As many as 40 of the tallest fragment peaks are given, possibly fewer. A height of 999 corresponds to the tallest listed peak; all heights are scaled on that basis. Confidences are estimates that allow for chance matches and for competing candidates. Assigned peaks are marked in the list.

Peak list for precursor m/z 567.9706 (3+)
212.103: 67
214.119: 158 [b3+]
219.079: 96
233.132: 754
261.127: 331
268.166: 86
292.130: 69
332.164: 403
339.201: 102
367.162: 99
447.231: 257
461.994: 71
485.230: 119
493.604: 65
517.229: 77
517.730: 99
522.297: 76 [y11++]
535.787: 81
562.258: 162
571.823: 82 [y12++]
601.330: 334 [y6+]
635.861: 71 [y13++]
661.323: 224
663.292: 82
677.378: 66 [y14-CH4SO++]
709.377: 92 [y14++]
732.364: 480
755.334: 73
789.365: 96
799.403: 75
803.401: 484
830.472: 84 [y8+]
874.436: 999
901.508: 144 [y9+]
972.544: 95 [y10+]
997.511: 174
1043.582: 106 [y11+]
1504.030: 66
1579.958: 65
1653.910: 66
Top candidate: AAAAM(+15.99)QVAAATKPAQSAK, probability 99%
Modified residues: oxidation on M5 | Chemical formula: C71H124N22O24S | Precursor error: +1.2 ppm | Cleavages seen: 9 of 17 | Protein's organism: Chlorobaculum tepidum | Order not shown by the fragments: T11-K12, P13-K18
Probable co-eluting peptide: M(+15.99)IAAAVDGGASR (2+, m/z 567.78): b2+ 261.127, b3+ 332.164, y5+ 447.231, y6+ 562.258, y7+ 661.323, y8+ 732.364, y9+ 803.401, y10+ 874.436

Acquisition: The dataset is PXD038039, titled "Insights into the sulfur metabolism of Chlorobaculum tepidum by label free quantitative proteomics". Organism(s): Chlorobaculum tepidum TLS. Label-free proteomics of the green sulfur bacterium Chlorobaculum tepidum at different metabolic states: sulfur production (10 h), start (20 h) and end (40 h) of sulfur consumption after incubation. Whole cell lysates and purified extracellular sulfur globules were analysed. Sample details: material: whole cell lysate; time: 20 hours post incubation. Proteins were subjected to digestion with trypsin. The method of fragmentation was HCD.